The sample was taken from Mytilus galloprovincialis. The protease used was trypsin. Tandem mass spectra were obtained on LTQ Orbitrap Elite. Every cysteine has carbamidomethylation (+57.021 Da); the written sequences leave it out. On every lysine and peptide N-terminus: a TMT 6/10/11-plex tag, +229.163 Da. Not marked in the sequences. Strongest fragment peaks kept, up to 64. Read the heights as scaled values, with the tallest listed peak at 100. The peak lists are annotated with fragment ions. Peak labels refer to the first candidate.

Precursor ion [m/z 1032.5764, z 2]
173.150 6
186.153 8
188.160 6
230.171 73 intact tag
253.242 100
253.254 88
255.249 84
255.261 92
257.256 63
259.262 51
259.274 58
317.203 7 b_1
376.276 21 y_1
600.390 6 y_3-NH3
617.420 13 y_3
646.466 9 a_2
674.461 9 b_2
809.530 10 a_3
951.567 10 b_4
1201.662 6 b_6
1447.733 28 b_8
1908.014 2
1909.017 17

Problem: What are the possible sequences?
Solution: SKYNSYMDQLK (99%)